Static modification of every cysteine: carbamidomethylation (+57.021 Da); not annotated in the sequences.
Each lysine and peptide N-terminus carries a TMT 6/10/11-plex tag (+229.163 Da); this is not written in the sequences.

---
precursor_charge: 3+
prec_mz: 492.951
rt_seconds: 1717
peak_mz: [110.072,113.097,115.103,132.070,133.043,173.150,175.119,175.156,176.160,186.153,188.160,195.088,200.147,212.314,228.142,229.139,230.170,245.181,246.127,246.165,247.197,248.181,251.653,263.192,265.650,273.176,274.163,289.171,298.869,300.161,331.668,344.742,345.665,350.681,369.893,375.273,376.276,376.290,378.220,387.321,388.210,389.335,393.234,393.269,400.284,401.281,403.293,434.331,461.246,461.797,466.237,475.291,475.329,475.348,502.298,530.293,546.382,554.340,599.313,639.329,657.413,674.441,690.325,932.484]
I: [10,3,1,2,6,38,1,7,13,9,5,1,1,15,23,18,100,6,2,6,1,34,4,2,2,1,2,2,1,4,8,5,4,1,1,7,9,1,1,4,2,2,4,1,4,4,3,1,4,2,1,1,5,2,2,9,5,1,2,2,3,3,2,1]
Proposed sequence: YHCLQAVK [0.90]
Modified residues: only the fixed ones | Molecular formula: C61[13C]8H111N15[15N]2O16S | Calculated monoisotopic mass: 1475.8325 Da | Matched intensity: 38% | Measured neutral mass: 1475.831 Da
Fragment ions:
110.072  immonium H
133.043  immonium C(cam)
230.170  whole tag
265.650  b2²⁺
345.665  b3²⁺
376.276  y1
393.234  b1
466.237  b5²⁺
475.348  y2
502.298  a2
530.293  b2
546.382  y3
657.413  y4-NH3
674.441  y4
690.325  b3

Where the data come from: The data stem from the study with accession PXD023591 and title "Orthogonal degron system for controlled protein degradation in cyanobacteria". The sample was prepared from Synechococcus elongatus PCC 7942 = FACHB-805. Experimental condition: strain: PCC 7942; method: TMT labelling, nanoLC-MS/MS Q Exactive HF-X, HCD DDA; mixed conditions: uninduced, 2 h induced, 4 h induced degron system (3 replicates each). For digestion, trypsin was used.